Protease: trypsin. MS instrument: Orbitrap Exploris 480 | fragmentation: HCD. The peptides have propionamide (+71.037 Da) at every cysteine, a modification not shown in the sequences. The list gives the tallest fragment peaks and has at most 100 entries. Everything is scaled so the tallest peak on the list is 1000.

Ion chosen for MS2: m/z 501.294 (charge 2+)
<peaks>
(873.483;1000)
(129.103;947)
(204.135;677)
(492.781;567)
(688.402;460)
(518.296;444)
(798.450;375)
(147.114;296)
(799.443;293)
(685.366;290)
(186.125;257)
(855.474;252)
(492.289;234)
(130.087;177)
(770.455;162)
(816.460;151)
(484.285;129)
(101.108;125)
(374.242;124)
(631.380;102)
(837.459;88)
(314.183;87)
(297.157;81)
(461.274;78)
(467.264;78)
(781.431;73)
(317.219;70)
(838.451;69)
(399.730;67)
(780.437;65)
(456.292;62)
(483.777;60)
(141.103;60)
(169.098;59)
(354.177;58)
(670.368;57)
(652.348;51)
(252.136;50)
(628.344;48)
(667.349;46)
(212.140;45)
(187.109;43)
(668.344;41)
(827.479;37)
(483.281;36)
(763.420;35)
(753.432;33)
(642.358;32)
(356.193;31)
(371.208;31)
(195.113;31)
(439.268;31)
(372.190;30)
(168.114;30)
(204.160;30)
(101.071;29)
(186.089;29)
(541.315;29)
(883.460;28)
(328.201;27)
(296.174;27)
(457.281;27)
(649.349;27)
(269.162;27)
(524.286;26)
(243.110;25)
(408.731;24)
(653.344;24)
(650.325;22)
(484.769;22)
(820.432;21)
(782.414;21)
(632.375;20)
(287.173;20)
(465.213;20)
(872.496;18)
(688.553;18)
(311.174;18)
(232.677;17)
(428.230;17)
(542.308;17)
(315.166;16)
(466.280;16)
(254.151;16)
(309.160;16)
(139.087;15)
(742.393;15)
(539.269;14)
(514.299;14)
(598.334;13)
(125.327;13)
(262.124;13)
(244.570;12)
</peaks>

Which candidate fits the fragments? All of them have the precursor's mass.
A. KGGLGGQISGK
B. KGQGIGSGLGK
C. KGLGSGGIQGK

Option: B; peptide: KGQGIGSGLGK. The number of matched b and y ions is 11 for A, 21 for B and 10 for C.

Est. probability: 99%
Peaks accounted for: 101.071 is imm Q, 101.108 is a1+, 129.103 is y1-H2O+, 130.087 is y1-NH3+, 147.114 is y1+, 168.114 is b2-H2O+, 169.098 is b2-NH3+, 186.089 is internal GQ, 186.125 is b2+, 187.109 is y2-NH3+, 204.135 is y2+, 243.110 is internal GQG, 296.174 is b3-H2O+, 297.157 is b3-NH3+, 314.183 is b3+, 315.166 is internal GIGS, 317.219 is y3+, 354.177 is b4-NH3+, 356.193 is internal GQGI, 371.208 is b4+, 374.242 is y4+, 399.730 is b9++, 408.731 is y9++, 456.292 is a5+, 461.274 is y5+, 466.280 is b5-H2O+, 467.264 is b5-NH3+, 484.285 is b5+, 492.289 is precursor-H2O++, 492.781 is precursor-NH3++, 518.296 is y6+, 524.286 is b6-NH3+, 541.315 is b6+, 628.344 is b7+, 631.380 is y7+, 667.349 is b8-H2O+, 668.344 is b8-NH3+, 685.366 is b8+, 688.402 is y8+, 770.455 is a9+, 780.437 is b9-H2O+, 781.431 is b9-NH3+, 798.450 is b9+, 799.443 is y9-NH3+, 816.460 is y9+, 827.479 is a10+, 837.459 is b10-H2O+, 838.451 is b10-NH3+, 855.474 is b10+, 873.483 is y10+